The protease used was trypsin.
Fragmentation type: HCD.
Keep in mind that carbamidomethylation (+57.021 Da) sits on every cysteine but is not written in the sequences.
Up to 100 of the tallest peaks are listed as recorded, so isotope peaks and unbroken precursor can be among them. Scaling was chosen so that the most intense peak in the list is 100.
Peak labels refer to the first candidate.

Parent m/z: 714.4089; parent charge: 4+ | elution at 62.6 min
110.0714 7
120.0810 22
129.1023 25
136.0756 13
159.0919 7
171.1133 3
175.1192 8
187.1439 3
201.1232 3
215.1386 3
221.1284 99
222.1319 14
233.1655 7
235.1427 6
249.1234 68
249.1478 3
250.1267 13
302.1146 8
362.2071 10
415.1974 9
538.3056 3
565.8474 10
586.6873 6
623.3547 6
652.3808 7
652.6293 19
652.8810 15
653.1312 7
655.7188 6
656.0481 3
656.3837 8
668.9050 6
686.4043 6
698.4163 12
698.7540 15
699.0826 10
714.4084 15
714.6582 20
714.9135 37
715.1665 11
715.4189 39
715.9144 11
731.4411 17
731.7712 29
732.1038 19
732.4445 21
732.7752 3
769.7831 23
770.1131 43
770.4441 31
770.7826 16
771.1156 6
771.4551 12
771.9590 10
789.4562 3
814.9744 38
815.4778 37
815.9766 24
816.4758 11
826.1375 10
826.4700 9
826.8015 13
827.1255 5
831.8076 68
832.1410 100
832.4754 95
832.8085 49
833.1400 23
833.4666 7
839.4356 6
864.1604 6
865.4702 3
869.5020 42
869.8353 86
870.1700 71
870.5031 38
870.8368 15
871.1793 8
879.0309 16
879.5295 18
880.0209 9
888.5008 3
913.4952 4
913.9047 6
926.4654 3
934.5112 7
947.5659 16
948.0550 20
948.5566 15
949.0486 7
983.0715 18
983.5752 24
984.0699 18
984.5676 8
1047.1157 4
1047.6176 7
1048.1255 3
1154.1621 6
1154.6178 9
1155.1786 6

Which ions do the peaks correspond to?
y21^3+ isotope 832.14 | a2 221.13 | y21^3+ 2nd isotope 832.48 | y22^3+ isotope 869.84 | y22^3+ 2nd isotope 870.17 | y21^3+ 831.81 | b2 249.12 | y21^3+ 3rd isotope 832.81 | y20^3+ isotope 770.11 | y22^3+ 869.50 | y22^3+ 3rd isotope 870.50 | y14^2+ 814.97 | y14^2+ isotope 815.48 | precursor^4+ 2nd isotope 714.91 | y20^3+ 2nd isotope 770.44 | y19^3+ isotope 731.77 | y17^2+ isotope 983.58 | y14^2+ 2nd isotope 815.98 | y20^3+ 769.78 | immonium F 120.08 | y19^3+ 3rd isotope 732.44 | precursor^4+ isotope 714.66 | y22^4+ isotope 652.63 | y19^3+ 2nd isotope 732.10 | y17^2+ 2nd isotope 984.07 | y15^2+ isotope 879.53 | y17^2+ 983.07 | y19^3+ 731.44 | y16^2+ 947.57 | y20^3+ 3rd isotope 770.78 | y15^2+ 879.03 | y22^4+ 2nd isotope 652.88 | precursor^4+ 714.41 | y18^3+ isotope 698.75 | a2 isotope 222.13 | b2 isotope 250.13 | y18^3+ 698.42 | precursor^4+ 3rd isotope 715.17 | y14^2+ 3rd isotope 816.48 | y18^3+ 2nd isotope 699.08 | b3 362.21 | internal IWD 415.20 | y17^2+ 3rd isotope 984.57 | internal WD 302.11 | y1 175.12 | y22^4+ 3rd isotope 653.13 | immonium H 110.07 | y18^2+ isotope 1047.62 | immonium W 159.09 | y22^4+ 652.38 | y11^2+ 686.40 | y17^3+ 655.72 | y20^2+ 1154.16 | y18^2+ 1047.12 | y17^3+ isotope 656.05 | y18^2+ 2nd isotope 1048.13 | internal IG 171.11 | internal SI 201.12

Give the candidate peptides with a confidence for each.
TFIWDVKAHKSIGLELQFSIPRLR 0.99